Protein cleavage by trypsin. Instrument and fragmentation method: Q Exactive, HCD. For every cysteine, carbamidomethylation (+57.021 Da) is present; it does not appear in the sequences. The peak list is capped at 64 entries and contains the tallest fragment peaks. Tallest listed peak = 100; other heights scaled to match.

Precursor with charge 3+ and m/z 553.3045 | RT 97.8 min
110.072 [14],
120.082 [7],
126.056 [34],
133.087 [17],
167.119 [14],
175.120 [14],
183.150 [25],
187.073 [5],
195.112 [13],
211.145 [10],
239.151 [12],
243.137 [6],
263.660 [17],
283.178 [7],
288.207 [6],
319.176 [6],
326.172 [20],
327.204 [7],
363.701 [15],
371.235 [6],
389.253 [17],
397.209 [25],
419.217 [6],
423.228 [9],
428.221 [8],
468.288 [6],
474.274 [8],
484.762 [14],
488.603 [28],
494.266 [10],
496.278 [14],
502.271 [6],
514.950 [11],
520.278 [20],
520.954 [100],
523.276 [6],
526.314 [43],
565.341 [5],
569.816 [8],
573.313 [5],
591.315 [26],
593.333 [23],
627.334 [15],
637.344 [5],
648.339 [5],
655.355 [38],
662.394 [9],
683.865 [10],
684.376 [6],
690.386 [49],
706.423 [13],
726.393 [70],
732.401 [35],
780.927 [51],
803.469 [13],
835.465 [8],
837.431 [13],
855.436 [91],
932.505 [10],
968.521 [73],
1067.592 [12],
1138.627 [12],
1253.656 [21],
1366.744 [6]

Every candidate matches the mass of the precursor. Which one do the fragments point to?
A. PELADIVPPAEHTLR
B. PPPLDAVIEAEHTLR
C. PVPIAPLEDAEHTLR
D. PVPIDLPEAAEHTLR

Option B, PPPLDAVIEAEHTLR. Looking at matched b and y ions, we get 11 for A, 26 for B, 10 for C and 10 for D.

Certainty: secure
Fragment annotation: 110.072 H immonium | 167.119 a2 | 175.120 y1 | 183.150 internal PL-CO | 187.073 internal DA | 195.112 b2 | 211.145 internal PL | 243.137 internal IE | 263.660 y4 2+ | 288.207 y2 | 319.176 y5-H2O 2+ | 326.172 internal PLD | 363.701 y6 2+ | 389.253 y3 | 397.209 internal PLDA | 419.217 y7-H2O 2+ | 423.228 internal PPLD | 428.221 y7 2+ | 484.762 y8 2+ | 488.603 y13 3+ | 494.266 internal PPLDA | 496.278 internal PLDAV | 502.271 b5-H2O | 520.278 b5 | 520.954 y14 3+ | 526.314 y4 | 569.816 y10 2+ | 591.315 b6 | 593.333 internal PPLDAV | 627.334 y11 2+ | 637.344 y5-H2O | 655.355 y5 | 662.394 a7 | 690.386 b7 | 726.393 y6 | 732.401 y13 2+ | 780.927 y14 2+ | 803.469 b8 | 837.431 y7-H2O | 855.436 y7 | 932.505 b9 | 968.521 y8 | 1067.592 y9 | 1138.627 y10 | 1253.656 y11 | 1366.744 y12